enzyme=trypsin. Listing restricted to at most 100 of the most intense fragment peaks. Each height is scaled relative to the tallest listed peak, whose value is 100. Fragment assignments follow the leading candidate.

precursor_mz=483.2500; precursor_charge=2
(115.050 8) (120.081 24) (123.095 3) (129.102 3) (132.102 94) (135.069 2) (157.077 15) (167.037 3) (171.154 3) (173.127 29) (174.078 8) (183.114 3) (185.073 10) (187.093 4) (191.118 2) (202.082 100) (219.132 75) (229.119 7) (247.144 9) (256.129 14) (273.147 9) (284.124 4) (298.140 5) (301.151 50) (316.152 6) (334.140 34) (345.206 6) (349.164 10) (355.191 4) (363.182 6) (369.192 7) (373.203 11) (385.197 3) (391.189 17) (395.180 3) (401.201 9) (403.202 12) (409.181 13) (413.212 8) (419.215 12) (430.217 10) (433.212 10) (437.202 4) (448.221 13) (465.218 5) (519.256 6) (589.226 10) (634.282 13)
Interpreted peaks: [(202.082, "b2+"), (132.102, "y1+"), (219.132, "y2+"), (301.151, "b3+"), (334.140, "FAD internal"), (120.081, "imm. F"), (448.221, "b4+"), (634.282, "b6+"), (247.144, "VF internal"), (229.119, "DL internal"), (519.256, "b5+"), (316.152, "DLS internal"), (298.140, "DLS-H2O internal"), (284.124, "b3-NH3+")]
Best match: SNVFADLSL, 99%
Monoisotopic mass: 964.4866 Da; Explained intensity: 61%; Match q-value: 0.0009; Residues the ladder does not order: S1-N2